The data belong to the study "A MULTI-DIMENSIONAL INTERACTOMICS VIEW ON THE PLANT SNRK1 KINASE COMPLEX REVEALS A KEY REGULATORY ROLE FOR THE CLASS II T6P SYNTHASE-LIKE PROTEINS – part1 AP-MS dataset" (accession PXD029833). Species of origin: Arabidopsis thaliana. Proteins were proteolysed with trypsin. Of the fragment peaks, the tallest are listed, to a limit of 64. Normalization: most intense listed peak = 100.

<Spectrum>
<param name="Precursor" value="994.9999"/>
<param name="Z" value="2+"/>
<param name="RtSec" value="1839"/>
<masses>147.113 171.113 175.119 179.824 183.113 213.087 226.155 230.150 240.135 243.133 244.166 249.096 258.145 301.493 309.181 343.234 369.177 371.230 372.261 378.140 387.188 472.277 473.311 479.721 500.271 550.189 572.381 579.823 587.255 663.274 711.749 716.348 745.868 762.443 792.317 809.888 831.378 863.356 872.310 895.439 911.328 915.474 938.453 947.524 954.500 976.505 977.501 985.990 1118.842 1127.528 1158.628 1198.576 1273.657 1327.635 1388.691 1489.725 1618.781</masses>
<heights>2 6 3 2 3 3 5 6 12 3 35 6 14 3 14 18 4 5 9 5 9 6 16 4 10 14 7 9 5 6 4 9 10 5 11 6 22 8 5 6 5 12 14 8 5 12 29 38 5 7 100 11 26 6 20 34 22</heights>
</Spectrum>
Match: LSGLETDDPNGGAW[Trp->Kynurenin]VTKPK, probability 0.90
Mods: oxidation to kynurenine on W14
Chemical formula: C86H137N23O31
Theoretical neutral mass: 1987.9851 Da
Precursor error: +0.1 ppm
Matched intensity: 72%
Backbone bonds with an ion: 14 of 18
Stretches of unproven order: S2-G3, P9-N10, G11-A13
Assignments: 147.113 -> y1, 171.113 -> int(GL), 183.113 -> b2-H2O, 213.087 -> int(DP), 226.155 -> y2-H2O, 230.150 -> a3, 240.135 -> b3-H2O, 243.133 -> int(LE), 244.166 -> y2, 258.145 -> b3, 343.234 -> a4, 371.230 -> b4, 372.261 -> y3, 387.188 -> int(SGLE), 472.277 -> a5, 473.311 -> y4, 500.271 -> b5, 572.381 -> y5, 579.823 -> y11²⁺, 587.255 -> int(PNGGAW[Trp->Kynurenin]), 716.348 -> b7, 762.443 -> y6, 809.888 -> y15²⁺, 831.378 -> b8, 938.453 -> y18²⁺, 947.524 -> y9, 985.990 -> p-H2O²⁺, 1158.628 -> y11, 1273.657 -> y12, 1388.691 -> y13, 1489.725 -> y14, 1618.781 -> y15